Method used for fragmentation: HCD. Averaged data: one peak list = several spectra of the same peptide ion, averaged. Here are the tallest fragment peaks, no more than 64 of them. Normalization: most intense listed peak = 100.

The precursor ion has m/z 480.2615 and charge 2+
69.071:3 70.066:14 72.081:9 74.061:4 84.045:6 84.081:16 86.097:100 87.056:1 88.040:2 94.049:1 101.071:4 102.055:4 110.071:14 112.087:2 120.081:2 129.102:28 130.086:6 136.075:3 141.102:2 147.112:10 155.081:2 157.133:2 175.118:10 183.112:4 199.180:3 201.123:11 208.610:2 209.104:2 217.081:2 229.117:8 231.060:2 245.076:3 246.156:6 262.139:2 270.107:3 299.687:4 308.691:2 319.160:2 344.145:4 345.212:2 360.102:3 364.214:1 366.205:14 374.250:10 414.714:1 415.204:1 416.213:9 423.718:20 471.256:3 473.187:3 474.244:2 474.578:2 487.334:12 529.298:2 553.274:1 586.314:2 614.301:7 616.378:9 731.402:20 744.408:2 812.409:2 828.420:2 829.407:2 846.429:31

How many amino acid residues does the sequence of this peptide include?
8 amino acid residues.

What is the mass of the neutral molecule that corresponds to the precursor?
It comes to 958.508 Da, via (m/z − 1.00728) × 2.

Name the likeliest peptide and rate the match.
IDDELKAR, probability 0.99

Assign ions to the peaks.
immonium E-H2O 84.045, immonium K-NH3 84.081, immonium L/I 86.097, immonium D 88.040, immonium E 102.055, immonium R-NH3 112.087, y1 175.118, a2 201.123, internal-DE-CO 217.081, b2 229.117, internal-DD 231.060, internal-DE 245.076, y2 246.156, y5-H2O²⁺ 299.687, y5²⁺ 308.691, b3 344.145, internal-DDE 360.102, y6²⁺ 366.205, y3 374.250, y7-H2O²⁺ 414.714, y7-NH3²⁺ 415.204, y7²⁺ 423.718, prec-H2O²⁺ 471.256, b4 473.187, y4 487.334, y5 616.378, y6 731.402, y7-H2O 828.420, y7-NH3 829.407, y7 846.429

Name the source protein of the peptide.
Antitoxin RelB (relB, P0C079), residues 8 to 15.

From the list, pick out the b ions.
b2, b3 and b4.